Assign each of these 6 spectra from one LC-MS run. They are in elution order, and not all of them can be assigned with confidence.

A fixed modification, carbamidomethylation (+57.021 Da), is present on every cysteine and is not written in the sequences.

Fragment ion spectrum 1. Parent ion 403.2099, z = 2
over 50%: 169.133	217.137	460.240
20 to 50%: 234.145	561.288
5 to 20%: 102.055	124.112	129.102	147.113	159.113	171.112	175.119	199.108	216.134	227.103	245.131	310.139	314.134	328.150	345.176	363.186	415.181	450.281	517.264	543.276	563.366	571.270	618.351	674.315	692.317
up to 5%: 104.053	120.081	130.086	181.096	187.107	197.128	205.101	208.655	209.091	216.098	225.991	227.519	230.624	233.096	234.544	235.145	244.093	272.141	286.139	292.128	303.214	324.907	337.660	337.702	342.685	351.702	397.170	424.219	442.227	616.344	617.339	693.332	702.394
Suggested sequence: LMTPESK, probability 0.98
Molecular formula: C34H60N8O12S | Bonds covered: 5 of 6 | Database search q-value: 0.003 | Observed mass: 804.405 Da
What each peak is: [(217.14, "a2"), (460.24, "y4"), (234.15, "y2"), (561.29, "y5"), (245.13, "b2"), (129.10, "y1-H2O"), (199.11, "int TP"), (674.32, "y6-H2O"), (345.18, "y3-H2O"), (543.28, "y5-H2O"), (216.13, "y2-H2O"), (227.10, "int PE"), (314.13, "int PES"), (328.15, "int TPE"), (171.11, "int TP-CO"), (310.14, "int TPE-H2O"), (147.11, "y1"), (102.06, "E immonium"), (415.18, "int TPES"), (363.19, "y3"), (104.05, "M immonium"), (337.66, "y6-H2O(2+)"), (230.62, "y4(2+)"), (442.23, "y4-H2O"), (233.10, "int MT"), (130.09, "y1-NH3"), (181.10, "int TP-H2O"), (209.09, "int PE-H2O"), (272.14, "y5-H2O(2+)"), (205.10, "int MT-CO")]

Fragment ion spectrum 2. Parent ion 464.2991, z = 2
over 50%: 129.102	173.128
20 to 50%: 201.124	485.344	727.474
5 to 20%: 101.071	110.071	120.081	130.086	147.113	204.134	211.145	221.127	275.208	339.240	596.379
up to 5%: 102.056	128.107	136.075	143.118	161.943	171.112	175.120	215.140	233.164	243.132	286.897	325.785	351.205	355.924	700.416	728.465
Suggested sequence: TVIEPLKK, probability 0.75
Observed mass: 926.584 Da
What each peak is: [(173.13, "a2"), (129.10, "y1-H2O"), (485.34, "y4"), (727.47, "y6"), (201.12, "b2"), (339.24, "int PLK"), (147.11, "y1"), (130.09, "y1-NH3"), (211.15, "int PL"), (275.21, "y2"), (596.38, "y5-H2O"), (243.13, "int IE"), (215.14, "int IE-CO"), (102.06, "E immonium")]

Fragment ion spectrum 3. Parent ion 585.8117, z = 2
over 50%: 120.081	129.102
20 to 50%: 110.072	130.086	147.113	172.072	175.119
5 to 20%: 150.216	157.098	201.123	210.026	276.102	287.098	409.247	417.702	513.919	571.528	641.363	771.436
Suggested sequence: NGDLSFKYVK, probability 0.90
Molecular formula: C54H83N13O16 | Bonds covered: 5 of 9 | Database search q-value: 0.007 | Observed mass: 1169.609 Da
What each peak is: [(129.10, "y1-H2O"), (120.08, "F immonium"), (147.11, "y1"), (172.07, "b2"), (130.09, "y1-NH3"), (771.44, "y6"), (287.10, "b3"), (409.25, "y3"), (201.12, "int LS")]

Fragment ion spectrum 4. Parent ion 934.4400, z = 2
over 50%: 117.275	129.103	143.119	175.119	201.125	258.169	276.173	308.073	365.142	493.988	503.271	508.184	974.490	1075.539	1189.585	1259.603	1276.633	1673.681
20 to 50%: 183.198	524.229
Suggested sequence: no confident match
Observed mass: 1866.865 Da

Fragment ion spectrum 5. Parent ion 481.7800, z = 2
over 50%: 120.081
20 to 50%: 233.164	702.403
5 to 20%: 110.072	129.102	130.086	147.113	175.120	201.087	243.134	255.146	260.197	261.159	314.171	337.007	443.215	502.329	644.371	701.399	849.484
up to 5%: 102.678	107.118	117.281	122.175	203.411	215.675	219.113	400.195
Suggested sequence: LFAELEIK, probability 0.85
Molecular formula: C46H75N9O13 | Bonds covered: 5 of 7 | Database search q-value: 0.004 | Observed mass: 961.545 Da
What each peak is: [(120.08, "F immonium"), (233.16, "a2"), (702.40, "y6"), (260.20, "y2"), (443.22, "int AELE"), (129.10, "y1-H2O"), (147.11, "y1"), (261.16, "b2"), (201.09, "int AE"), (849.48, "y7"), (314.17, "int AEL"), (130.09, "y1-NH3"), (243.13, "int EL"), (502.33, "y4"), (219.11, "int FA")]

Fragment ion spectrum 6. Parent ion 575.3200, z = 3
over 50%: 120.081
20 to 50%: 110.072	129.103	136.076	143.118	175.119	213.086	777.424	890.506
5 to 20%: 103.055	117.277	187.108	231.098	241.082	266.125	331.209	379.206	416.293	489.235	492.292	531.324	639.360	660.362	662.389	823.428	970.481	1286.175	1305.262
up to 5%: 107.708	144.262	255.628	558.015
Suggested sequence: no reliable match
Observed mass: 1722.938 Da

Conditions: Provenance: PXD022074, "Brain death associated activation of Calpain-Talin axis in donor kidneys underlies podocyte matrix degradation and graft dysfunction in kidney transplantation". organism=Homo sapiens. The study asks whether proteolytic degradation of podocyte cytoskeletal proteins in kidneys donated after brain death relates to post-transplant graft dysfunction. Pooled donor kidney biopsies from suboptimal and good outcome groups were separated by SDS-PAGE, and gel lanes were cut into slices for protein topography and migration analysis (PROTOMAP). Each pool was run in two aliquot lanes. The sample: run type: fraction series; material: kidney cortex biopsy, pooled; fraction: gel slice 17. Proteins were proteolysed with trypsin. Analysis was carried out on Q Exactive HF.